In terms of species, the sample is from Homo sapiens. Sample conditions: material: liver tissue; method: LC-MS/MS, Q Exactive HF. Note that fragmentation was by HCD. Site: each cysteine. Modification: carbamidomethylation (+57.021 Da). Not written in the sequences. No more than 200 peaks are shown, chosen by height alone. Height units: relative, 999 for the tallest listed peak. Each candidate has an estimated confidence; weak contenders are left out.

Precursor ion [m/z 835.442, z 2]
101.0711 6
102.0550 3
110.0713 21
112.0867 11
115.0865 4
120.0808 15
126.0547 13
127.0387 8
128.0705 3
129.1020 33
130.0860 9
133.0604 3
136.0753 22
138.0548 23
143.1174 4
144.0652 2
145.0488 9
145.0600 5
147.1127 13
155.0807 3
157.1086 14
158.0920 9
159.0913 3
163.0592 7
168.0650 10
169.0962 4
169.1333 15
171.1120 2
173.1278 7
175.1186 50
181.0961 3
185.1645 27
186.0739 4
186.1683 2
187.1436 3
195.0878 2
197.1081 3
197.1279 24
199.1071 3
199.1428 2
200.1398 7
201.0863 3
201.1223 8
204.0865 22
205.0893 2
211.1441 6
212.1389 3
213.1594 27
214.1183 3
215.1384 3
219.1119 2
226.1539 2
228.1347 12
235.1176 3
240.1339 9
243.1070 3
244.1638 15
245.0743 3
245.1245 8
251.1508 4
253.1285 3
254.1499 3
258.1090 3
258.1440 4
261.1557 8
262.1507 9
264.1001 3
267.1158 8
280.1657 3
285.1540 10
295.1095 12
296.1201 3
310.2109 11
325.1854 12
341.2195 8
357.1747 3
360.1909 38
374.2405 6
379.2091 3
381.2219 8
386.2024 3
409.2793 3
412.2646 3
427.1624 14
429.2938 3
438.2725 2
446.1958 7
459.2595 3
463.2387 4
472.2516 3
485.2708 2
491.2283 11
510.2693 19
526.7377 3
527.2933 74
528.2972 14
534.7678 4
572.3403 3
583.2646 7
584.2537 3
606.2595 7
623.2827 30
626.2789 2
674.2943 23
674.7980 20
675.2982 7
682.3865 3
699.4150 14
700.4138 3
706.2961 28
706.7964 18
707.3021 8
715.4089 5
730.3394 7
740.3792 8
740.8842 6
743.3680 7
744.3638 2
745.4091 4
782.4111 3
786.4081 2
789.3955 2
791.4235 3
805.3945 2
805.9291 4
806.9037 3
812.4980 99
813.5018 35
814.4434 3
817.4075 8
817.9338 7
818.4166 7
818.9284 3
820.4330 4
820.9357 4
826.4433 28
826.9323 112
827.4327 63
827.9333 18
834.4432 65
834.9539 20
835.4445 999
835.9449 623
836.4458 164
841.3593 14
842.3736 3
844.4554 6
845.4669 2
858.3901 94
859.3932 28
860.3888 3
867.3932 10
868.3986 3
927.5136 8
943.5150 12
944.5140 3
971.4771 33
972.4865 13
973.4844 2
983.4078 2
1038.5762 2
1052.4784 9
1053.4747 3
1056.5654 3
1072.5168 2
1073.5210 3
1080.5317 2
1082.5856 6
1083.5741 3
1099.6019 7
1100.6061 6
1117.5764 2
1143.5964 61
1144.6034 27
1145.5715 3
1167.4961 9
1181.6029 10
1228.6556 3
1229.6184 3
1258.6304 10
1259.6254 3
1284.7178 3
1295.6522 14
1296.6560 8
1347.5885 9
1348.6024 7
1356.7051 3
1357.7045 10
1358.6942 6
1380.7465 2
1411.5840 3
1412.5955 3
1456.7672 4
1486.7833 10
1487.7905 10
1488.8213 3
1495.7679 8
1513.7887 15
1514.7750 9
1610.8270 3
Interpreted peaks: y1 +R 175.1186; y2 +S 262.1507; y6 699.4150; y7 +I 812.4980; y8 +D 927.5136; y9 +E 1056.5654; y10 +S 1143.5964; y11 +D 1258.6304; y12 +V 1357.7045; y13 +V 1456.7672; y14 +G 1513.7887; b4 412.2646; b5 +D 527.2933; b7 +SE 743.3680; b8 +D 858.3901; b9 +I 971.4771; b10(2+) +P 534.7678; b11 +L 1181.6029; b12 +N 1295.6522; b14 +LS 1495.7679; y1-18 157.1086; y1-17 158.0920; y2-17 245.1245; y4-17 472.2516; y6-17 682.3865; b5-17 510.2693; b8-17 841.3593; prec-18(2+) 826.4433; prec-17(2+) 826.9323; prec(2+) 835.4445; internal-LS-28 173.1278; internal-VV 199.1428; internal-LN-28 200.1398; internal-LS 201.1223; internal-IP 211.1441; internal-LN 228.1347; internal-ED 245.0743; internal-PLN 325.1854; internal-LNL 341.2195; internal-IPLN 438.2725; imm. E 102.0550; imm. R-17 112.0867; b5+i 528.2972; y6+i 700.4138; y7+i 813.5018; prec-17(2+)+i 827.4327; prec-17(2+)+2i 827.9333; prec(2+)+i 835.9449; prec(2+)+2i 836.4458; b8+i 859.3932; b8+2i 860.3888; b9+i 972.4865; b9+2i 973.4844; y10+i 1144.6034; y11+i 1259.6254; b12+i 1296.6560
Peptide: RGVVDSEDIPLNLSR
Conf.: 0.45
Other possibilities: RGVVDSEDLPLNISR 0.45
Observed mass: 1668.869 Da